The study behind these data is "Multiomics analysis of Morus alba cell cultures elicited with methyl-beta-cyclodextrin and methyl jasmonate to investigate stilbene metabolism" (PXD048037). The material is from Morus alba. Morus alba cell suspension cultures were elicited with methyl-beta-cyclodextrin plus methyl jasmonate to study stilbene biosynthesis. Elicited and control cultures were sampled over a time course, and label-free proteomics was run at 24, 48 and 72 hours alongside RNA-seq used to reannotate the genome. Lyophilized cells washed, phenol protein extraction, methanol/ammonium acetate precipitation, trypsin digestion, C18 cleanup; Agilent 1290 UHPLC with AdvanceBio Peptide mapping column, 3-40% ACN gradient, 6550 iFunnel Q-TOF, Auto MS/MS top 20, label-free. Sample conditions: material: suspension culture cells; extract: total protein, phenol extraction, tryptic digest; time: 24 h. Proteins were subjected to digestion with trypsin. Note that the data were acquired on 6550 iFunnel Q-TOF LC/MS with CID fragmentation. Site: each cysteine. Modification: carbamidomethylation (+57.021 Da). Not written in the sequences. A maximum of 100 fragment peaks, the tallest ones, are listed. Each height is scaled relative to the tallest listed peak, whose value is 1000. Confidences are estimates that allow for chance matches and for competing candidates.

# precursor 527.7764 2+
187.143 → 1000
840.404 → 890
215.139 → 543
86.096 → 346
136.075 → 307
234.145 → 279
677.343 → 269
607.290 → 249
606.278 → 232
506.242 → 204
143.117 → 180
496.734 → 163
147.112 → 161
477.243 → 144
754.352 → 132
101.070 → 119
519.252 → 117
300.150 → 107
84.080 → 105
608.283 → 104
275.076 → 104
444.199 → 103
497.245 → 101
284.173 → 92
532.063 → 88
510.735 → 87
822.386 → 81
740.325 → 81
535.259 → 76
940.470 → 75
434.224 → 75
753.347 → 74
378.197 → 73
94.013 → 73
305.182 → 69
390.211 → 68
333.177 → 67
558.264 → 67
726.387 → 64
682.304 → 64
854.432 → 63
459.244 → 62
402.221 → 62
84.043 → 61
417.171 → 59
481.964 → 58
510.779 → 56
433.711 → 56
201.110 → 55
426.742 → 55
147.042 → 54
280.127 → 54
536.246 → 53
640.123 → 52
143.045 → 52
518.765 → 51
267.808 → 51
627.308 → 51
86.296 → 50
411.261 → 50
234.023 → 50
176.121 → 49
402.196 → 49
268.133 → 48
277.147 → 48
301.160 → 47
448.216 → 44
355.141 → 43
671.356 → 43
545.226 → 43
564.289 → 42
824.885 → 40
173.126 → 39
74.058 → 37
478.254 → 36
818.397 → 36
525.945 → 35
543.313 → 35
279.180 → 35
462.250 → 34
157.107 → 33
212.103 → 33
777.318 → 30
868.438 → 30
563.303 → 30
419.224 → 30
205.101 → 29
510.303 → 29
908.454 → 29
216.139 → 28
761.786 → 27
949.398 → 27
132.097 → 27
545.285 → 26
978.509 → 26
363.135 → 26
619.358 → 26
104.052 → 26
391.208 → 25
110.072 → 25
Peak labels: {"y1 +K": 147.112, "y2 +S": 234.145, "y4 +LD": 462.250, "y5 +T": 563.303, "y6 +N": 677.343, "y7 +Y": 840.404, "y8²⁺ +L": 477.243, "b2 +TL": 215.139, "b3 +Y": 378.197, "b8": 908.454, "y5-H2O": 545.285, "y7-H2O": 822.386, "a1": 74.058, "a2": 187.143, "precursor-H2O²⁺": 518.765, "precursor-NH3²⁺": 519.252, "imm. K-NH3": 84.080, "imm. L/I": 86.096, "imm. Y": 136.075}
Peptide call: TLYNTLDSK
Chance of being right: 99%
Mods: none
Molecular formula: C46H75N11O17
Calculated mass: 1053.5342 Da
Precursor mass error: +3.8 ppm
Share of listed intensity explained: 46%
Protein match: fumarate hydratase (L484_007482, W9RTY2)
Stretches of unproven order: L6-D7